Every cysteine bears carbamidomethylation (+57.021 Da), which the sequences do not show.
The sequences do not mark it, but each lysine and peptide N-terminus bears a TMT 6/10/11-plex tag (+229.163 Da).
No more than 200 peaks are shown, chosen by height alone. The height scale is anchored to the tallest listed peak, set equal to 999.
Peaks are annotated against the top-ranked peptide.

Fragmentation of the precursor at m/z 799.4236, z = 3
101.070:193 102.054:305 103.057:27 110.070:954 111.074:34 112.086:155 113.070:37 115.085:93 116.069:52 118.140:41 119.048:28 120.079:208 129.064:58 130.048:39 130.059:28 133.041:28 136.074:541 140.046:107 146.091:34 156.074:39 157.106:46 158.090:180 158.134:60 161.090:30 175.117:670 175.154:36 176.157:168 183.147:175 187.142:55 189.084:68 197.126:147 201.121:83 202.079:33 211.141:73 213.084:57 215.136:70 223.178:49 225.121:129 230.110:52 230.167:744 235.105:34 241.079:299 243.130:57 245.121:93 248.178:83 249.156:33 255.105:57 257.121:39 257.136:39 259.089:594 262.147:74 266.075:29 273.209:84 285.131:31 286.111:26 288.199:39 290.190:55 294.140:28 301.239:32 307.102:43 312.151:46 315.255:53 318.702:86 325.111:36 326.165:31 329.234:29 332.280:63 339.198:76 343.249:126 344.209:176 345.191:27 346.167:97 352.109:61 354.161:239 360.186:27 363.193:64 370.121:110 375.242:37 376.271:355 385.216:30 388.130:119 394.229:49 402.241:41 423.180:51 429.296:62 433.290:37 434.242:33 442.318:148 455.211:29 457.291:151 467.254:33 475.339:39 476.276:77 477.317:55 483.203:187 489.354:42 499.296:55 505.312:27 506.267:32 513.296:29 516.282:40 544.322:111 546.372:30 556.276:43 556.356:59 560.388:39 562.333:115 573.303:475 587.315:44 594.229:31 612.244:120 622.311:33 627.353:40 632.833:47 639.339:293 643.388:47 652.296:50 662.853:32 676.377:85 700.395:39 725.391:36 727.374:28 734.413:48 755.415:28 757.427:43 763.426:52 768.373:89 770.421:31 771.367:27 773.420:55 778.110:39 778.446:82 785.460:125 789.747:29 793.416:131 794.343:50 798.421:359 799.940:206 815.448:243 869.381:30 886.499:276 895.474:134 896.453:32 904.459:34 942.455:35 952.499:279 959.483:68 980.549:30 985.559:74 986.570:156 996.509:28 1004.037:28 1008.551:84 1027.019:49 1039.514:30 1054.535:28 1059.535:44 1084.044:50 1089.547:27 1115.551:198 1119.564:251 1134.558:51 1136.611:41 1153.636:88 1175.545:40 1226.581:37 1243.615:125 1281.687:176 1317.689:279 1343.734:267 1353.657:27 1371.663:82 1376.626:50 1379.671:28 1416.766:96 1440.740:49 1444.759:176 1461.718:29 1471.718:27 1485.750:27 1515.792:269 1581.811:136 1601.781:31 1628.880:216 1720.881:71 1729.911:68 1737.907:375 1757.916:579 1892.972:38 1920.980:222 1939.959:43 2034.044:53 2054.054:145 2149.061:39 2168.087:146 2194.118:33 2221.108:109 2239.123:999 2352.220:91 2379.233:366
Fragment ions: 175.117: y1 +R; 262.147: y2 +S; 363.193: y3 +T; 476.276: y4 +L; 639.339: y5 +Y; 768.373: y6 +E; 952.499: y8 +AL; 1115.551: y9 +Y; 1243.615: y10 +Q; 622.311: y10^2+; 1371.663: y11 +Q; 1581.811: y13 +PI; 1737.907: y14 +R; 1939.959: y16 +SD; 1027.019: y17^2+ +L; 344.209: b1 +N; 457.291: b2 +L; 544.322: b3 +S; 815.448: b5 +DR; 513.296: b7^2+ +PI; 1153.636: b8 +Q; 1281.687: b9 +Q; 1444.759: b10 +Y; 1515.792: b11 +A; 1628.880: b12 +L; 1757.916: b13 +E; 1920.980: b14 +Y; 2034.044: b15 +L; 157.106: y1-H2O; 158.090: y1-NH3; 245.121: y2-NH3; 346.167: y3-NH3; 1226.581: y10-NH3; 1353.657: y11-H2O; 1720.881: y14-NH3; 895.474: b6-NH3; 1008.551: b7-NH3; 1136.611: b8-NH3; 632.833: b9-NH3^2+; 1059.535: b16-NH3^2+; 429.296: a2; 1416.766: a10; 1729.911: a13; 1892.972: a14; 793.416: parent-H2O^3+; 339.198: internal PIQ; 467.254: internal PIQQ; 101.070: imm. Q; 102.054: imm. E; 112.086: imm. R-NH3; 136.074: imm. Y; 230.167: cleaved tag; 103.057: imm. E M+1
Putative IDs:
#1 NLSDRPIQQYALEYLTSR (prob. 0.99)
Chemical formula: C103[13C]4H171N28[15N]O33; Calculated monoisotopic mass: 2395.2699 Da; Error: -8.7 ppm; Bonds covered: 16 of 17; Source protein: Uncharacterized protein (NEMVEDRAFT_v1g203881, A7RY61); Residues the ladder does not order: P6-I7

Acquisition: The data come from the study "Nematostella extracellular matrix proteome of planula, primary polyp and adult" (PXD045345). The biological material was derived from Nematostella vectensis. Sample conditions: material: decellularized mesoglea (extracellular matrix). Proteolysis was carried out with trypsin. The mass spectrometer used for acquisition was Q Exactive.